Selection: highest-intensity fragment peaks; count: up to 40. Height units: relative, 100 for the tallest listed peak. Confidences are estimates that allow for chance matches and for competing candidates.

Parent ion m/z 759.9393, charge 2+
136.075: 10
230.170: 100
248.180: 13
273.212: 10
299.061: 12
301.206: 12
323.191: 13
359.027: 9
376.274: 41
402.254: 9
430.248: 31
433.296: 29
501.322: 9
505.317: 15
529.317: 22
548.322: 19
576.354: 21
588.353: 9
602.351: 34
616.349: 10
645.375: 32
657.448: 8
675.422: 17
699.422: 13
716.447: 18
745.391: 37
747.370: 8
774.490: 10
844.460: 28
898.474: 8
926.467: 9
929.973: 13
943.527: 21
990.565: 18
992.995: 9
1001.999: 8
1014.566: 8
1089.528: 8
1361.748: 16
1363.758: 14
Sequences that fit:
1. (tmt)-AEVSEVVAEK(tmt) [0.99]
Calculated monoisotopic mass: 1517.8707 Da
Peak assignments: 230.170 [tag ion]; 273.212 [a1]; 301.206 [b1]; 376.274 [y1]; 402.254 [a2]; 430.248 [b2]; 501.322 [a3]; 505.317 [y2]; 529.317 [b3]; 576.354 [y3]; 588.353 [a4]; 616.349 [b4]; 675.422 [y4]; 745.391 [b5]; 774.490 [y5]; 844.460 [b6]; 943.527 [b7]; 990.565 [y7]; 1014.566 [b8]

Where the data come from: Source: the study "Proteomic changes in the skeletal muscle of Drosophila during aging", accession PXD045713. The biological source of the sample is Drosophila melanogaster. Sample details: run type: fraction series; strain: w1118; material: thorax (skeletal muscle), male; mixed conditions: age 1 week and 8 weeks; fraction: 3. Cleavage enzyme: trypsin. Instrument = Orbitrap Fusion; fragmentation = HCD.